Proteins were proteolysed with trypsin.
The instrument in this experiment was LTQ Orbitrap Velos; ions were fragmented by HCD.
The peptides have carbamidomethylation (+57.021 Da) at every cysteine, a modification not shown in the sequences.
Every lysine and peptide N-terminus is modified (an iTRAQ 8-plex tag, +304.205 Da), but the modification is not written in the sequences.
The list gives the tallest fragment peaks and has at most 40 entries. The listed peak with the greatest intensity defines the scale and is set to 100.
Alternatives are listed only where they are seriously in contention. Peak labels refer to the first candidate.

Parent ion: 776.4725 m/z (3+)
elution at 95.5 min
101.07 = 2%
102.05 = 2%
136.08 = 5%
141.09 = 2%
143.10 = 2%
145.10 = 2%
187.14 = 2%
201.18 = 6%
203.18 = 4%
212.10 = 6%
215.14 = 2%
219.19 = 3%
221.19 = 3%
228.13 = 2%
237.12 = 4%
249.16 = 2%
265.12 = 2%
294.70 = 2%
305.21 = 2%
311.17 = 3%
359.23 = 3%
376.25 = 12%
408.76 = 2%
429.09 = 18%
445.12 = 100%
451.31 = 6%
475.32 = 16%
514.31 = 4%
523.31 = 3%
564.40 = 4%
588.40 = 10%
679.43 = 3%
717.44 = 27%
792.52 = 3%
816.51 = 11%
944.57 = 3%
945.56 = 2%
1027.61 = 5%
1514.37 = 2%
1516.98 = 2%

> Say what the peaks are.
mz,ion
451.31,y1
564.40,y2
679.43,y3
792.52,y4
376.25,b1
475.32,b2
588.40,b3
717.44,b4
816.51,b5
944.57,b6
1027.61,b7-H2O
101.07,immonium Q
102.05,immonium E
136.08,immonium Y
305.21,whole tag

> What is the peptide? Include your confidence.
AVIEVQTLITYLDLK (almost certain)